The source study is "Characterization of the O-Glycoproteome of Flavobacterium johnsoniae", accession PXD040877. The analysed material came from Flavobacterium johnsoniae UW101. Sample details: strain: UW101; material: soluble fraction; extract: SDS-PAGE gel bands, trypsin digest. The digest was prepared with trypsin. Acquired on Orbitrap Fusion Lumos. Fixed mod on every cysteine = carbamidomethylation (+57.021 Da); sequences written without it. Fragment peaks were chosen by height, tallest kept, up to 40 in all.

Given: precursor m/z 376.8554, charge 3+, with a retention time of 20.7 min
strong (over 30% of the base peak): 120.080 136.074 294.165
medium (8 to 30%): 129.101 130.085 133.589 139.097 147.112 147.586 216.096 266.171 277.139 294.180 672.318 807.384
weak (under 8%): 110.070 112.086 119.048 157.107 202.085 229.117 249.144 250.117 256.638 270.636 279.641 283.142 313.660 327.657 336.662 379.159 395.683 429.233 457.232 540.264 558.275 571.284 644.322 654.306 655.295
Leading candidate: RHYTNYFK
Probability: 99%
Mods: none
Elemental formula: C53H73N15O13
Calculated mass: 1127.5512 Da
Precursor mass error: -6.1 ppm
Cleavages seen: 6 of 7
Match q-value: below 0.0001
Species: Flavobacterium johnsoniae
Neutral mass: 1127.544 Da
What each peak is: immonium Y 136.074, b2 294.165, immonium F 120.080, b5 672.318, y1-H2O 129.101, y1-NH3 130.085, y1 147.112, b2^2 147.586, y2 294.180, int(TN) 216.096, a2 266.171, b2-NH3 277.139, b3 457.232, b4-H2O^2 270.636, immonium H 110.070, b5-H2O^2 327.657, int(YTN) 379.159, b5-NH3 655.295, a3 429.233, b5^2 336.662, b3^2 229.117, a5 644.322, b5-H2O 654.306, y4 571.284, b4-H2O 540.264, b4^2 279.641, b4 558.275, immonium R-NH3 112.086